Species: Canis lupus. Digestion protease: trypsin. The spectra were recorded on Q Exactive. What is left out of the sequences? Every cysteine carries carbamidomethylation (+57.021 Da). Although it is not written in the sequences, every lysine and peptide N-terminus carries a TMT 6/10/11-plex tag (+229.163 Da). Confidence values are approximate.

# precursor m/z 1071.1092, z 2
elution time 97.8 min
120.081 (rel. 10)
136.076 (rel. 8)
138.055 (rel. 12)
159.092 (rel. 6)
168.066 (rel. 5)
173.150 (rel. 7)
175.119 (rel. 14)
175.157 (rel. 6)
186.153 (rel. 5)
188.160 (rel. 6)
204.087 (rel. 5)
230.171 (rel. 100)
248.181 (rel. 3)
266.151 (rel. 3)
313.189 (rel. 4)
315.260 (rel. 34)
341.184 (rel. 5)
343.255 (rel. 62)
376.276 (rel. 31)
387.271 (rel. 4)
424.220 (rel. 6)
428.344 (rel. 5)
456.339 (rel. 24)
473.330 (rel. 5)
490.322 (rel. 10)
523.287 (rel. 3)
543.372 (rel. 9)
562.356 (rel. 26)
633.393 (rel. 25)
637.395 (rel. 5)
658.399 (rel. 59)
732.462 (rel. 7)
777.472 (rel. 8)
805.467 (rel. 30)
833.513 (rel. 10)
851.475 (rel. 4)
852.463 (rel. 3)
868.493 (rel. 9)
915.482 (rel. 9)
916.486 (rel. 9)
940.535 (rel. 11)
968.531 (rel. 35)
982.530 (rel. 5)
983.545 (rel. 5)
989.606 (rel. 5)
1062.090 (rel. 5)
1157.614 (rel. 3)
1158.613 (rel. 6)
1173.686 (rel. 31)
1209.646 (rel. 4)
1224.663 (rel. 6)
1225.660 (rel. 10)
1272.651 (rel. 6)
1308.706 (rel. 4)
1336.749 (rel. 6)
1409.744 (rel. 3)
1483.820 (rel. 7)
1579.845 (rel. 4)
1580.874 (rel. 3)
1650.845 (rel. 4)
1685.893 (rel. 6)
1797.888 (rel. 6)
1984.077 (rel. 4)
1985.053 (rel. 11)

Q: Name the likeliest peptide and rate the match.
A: LISDFYPSGVTVAWK
Estimated confidence: 0.99

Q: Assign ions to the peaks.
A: 120.081 Imm-F; 136.076 Imm-Y; 159.092 Imm-W; 230.171 intact tag; 315.260 a1; 341.184 internal PSGV; 343.255 b1; 376.276 y1; 428.344 a2; 456.339 b2; 543.372 b3; 562.356 y2; 633.393 y3; 658.399 b4; 732.462 y4; 777.472 a5; 805.467 b5; 833.513 y5; 940.535 a6; 968.531 b6; 989.606 y7; 1173.686 y9; 1209.646 b9; 1308.706 b10; 1336.749 y10; 1409.744 b11; 1483.820 y11

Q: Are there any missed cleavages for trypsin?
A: No.

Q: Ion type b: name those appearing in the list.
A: b1, b2, b3, b4, b5, b6, b9, b10 and b11.